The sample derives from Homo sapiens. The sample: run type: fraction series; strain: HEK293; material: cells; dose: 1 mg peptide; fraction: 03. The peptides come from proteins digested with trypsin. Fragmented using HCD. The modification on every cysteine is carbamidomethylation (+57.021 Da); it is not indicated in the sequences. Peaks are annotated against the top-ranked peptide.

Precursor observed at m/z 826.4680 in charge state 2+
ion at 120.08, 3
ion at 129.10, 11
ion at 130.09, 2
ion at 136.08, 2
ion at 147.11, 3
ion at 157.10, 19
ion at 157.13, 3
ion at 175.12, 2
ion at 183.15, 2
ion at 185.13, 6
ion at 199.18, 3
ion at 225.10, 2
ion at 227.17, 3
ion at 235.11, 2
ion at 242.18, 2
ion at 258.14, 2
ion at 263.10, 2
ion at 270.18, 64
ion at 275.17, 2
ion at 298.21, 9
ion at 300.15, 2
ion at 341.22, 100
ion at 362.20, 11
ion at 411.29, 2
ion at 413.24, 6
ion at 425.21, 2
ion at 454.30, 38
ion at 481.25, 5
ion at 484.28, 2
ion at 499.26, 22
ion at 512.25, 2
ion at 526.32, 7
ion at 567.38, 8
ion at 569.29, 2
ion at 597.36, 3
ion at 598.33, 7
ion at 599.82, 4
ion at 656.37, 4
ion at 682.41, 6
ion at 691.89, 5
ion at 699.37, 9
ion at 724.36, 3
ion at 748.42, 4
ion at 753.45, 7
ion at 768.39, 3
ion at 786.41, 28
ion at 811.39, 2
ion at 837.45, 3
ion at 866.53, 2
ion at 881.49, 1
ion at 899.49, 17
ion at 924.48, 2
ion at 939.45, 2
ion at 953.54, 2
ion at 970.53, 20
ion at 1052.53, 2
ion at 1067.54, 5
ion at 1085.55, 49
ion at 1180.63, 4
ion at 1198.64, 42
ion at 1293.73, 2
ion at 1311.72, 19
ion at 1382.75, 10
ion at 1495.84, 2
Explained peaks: 147.11 y1 +K; 275.17 y2 +Q; 362.20 y3 +S; 499.26 y4 +H; 598.33 y5 +V; 699.37 y6 +T; 786.41 y7 +S; 899.49 y8 +L; 970.53 y9 +A; 1085.55 y10 +D; 1198.64 y11 +L; 599.82 y11²⁺; 1311.72 y12 +L; 656.37 y12²⁺; 1382.75 y13 +A; 691.89 y13²⁺; 1495.84 y14 +L; 748.42 y14²⁺; 157.10 b1 +[Carbamyl]-I; 270.18 b2 +L; 341.22 b3 +A; 454.30 b4 +L; 567.38 b5 +L; 682.41 b6 +D; 753.45 b7 +A; 866.53 b8 +L; 130.09 y1-NH3; 258.14 y2-NH3; 481.25 y4-H2O; 768.39 y7-H2O; 881.49 y8-H2O; 1067.54 y10-H2O; 1180.63 y11-H2O; 129.10 a1; 242.18 a2; 157.13 internal LA-CO; 185.13 internal LA; 199.18 internal LL-CO; 225.10 internal HS; 227.17 internal LL; 298.21 internal LAL; 300.15 internal LDA; 411.29 internal LALL; 413.24 internal ALLD; 425.21 internal STVH
Peptide matches:
  [Carbamyl]-ILALLDALSTVHSQK - 99%
Modifications: carbamylation on the N-terminus
Chemical formula: C73H126N20O23
Calculated mass: 1650.9305 Da
Error: -5.5 ppm
Explained intensity: 93%
Protein match: Ribosome biogenesis protein BMS1 homolog (BMS1, Q14692)
Position in protein: 1207-1221